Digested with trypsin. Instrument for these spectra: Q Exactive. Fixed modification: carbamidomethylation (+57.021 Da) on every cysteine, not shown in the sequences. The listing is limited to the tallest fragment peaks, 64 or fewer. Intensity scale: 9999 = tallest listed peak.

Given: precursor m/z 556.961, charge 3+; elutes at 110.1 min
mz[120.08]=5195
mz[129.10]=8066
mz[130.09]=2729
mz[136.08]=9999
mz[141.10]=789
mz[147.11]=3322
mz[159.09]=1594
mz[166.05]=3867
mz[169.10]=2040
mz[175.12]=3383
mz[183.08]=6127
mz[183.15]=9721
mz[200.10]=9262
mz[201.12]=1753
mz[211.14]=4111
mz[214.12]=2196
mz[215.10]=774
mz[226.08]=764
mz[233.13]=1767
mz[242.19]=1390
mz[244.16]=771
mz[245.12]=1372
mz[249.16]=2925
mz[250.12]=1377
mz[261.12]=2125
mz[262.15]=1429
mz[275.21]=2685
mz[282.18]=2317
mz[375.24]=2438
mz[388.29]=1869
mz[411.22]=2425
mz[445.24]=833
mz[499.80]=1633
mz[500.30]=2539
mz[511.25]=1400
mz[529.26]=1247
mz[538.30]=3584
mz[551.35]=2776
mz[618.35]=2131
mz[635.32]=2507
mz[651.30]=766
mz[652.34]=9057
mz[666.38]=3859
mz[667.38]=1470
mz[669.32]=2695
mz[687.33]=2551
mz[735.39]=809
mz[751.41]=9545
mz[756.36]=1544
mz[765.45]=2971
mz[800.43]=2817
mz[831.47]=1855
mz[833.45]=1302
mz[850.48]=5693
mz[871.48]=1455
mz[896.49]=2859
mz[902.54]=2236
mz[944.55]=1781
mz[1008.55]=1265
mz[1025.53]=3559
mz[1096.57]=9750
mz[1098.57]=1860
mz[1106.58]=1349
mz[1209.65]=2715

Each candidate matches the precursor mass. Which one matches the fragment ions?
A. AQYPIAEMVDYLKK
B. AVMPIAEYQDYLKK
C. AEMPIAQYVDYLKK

Candidate A, AQYPIAEMVDYLKK. Matched b and y fragment ions: 12 for A, 5 for B and 6 for C.

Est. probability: 99%
Matched peaks: 129.10 = y1-H2O | 130.09 = y1-NH3 | 136.08 = imm(Y) | 147.11 = y1 | 183.08 = b2-NH3 | 200.10 = b2 | 275.21 = y2 | 282.18 = internal PIA | 388.29 = y3 | 411.22 = internal PIAE | 445.24 = internal YPIA | 551.35 = y4 | 666.38 = y5 | 735.39 = y12++ | 756.36 = b7-NH3 | 765.45 = y6 | 896.49 = y7 | 1025.53 = y8 | 1096.57 = y9 | 1209.65 = y10